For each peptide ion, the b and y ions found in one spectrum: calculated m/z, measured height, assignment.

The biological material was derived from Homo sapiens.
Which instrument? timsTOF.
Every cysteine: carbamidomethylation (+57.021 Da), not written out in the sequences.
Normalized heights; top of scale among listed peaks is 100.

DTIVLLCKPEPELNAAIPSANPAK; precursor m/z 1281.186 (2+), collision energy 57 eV
315.203, 100% <y3>
542.318, 78% <b5>
655.403, 65% <b6>
684.367, 60% <y7>
815.433, 22% <b7>
939.526, 47% <y10>
943.528, 44% <b8>
1169.623, 29% <b10>

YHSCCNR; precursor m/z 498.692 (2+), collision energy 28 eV
175.119, 66% <y1>
301.130, 100% <b2>
388.162, 60% <b3>
449.193, 24% <y3>
548.192, 27% <b4>
609.223, 45% <y4>
696.255, 64% <y5>
833.314, 28% <y6>

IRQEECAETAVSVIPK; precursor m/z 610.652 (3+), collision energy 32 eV
244.166, 59% <y2>
270.192, 41% <b2>
357.231, 63% <y7 2+>
357.250, 28% <y3>
408.687, 68% <b6 2+>
527.294, 54% <b4>
543.350, 35% <y5>
559.251, 68% <b9 2+>
594.769, 85% <b10 2+>
642.419, 100% <y6>
644.304, 25% <b11 2+>
656.336, 62% <b5>
713.456, 31% <y7>
814.503, 34% <y8>
816.367, 32% <b6>
887.404, 28% <b7>
943.546, 14% <y9>
1016.447, 37% <b8>

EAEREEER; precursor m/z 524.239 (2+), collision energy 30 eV
304.162, 58% <y2>
433.204, 57% <y3>
562.247, 55% <y4>
615.273, 53% <b5>
718.348, 38% <y5>
744.316, 100% <b6>
847.390, 35% <y6>
873.358, 47% <b7>

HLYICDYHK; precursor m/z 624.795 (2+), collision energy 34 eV
251.150, 94% <b2>
414.214, 61% <b3>
447.235, 80% <y3>
562.262, 36% <y4>
722.293, 66% <y5>
802.355, 100% <b6>
835.377, 89% <y6>
965.419, 98% <b7>
998.440, 13% <y7>
1102.478, 75% <b8>
1111.524, 75% <y8>

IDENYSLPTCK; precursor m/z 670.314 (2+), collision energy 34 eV
229.118, 38% <b2>
307.143, 19% <y2>
358.161, 24% <b3>
408.191, 29% <y3>
472.204, 21% <b4>
505.244, 100% <y4>
618.328, 14% <y5>
705.360, 47% <y6>
868.423, 28% <y7>
982.466, 19% <y8>
1111.509, 31% <y9>
1226.536, 13% <y10>

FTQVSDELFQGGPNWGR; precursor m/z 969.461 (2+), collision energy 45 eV
377.182, 48% <b3>
418.220, 57% <y3>
563.282, 70% <b5>
686.337, 98% <y6>
743.358, 80% <y7>
871.417, 100% <y8>
920.436, 72% <b8>
1018.485, 74% <y9>
1260.612, 50% <y11>
1462.671, 27% <y13>